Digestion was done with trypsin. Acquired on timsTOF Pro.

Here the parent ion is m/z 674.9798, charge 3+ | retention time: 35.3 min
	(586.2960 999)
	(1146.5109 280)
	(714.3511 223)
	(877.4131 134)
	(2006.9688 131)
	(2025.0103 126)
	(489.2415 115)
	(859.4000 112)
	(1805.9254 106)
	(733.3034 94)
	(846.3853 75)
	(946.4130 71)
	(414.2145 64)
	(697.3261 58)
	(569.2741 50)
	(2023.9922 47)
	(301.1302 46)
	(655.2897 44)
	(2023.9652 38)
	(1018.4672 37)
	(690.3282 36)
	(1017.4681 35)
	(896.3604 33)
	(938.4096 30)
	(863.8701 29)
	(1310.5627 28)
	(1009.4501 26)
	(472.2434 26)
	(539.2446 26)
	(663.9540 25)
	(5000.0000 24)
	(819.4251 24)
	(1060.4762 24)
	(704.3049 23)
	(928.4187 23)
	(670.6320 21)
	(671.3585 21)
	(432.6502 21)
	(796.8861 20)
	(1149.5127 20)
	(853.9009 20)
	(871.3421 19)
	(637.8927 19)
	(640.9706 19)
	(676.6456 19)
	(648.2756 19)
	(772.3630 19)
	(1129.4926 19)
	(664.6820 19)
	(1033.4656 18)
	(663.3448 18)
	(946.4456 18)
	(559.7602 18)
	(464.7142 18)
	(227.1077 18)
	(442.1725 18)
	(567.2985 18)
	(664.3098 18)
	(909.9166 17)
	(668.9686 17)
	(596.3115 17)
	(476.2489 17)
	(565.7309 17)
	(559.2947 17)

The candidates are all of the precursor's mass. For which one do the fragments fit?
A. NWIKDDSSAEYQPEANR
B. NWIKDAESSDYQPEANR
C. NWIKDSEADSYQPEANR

A, i.e. NWIKDDSSAEYQPEANR.

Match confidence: 0.99
Fragment matches: 586.2960 = y5, 1146.5109 = b10, 714.3511 = y6, 877.4131 = y7, 489.2415 = y4, 859.4000 = b7, 414.2145 = b3, 697.3261 = y6-NH3, 569.2741 = y5-NH3, 301.1302 = b2, 655.2897 = b11++, 1018.4672 = b9 M+1, 1017.4681 = b9, 472.2434 = IKDD internal, 539.2446 = y9++, 1060.4762 = y9-NH3, 928.4187 = b8-H2O, 772.3630 = b6, 1129.4926 = b10-NH3, 464.7142 = b8-H2O++, 668.9686 = precursor-H2O+++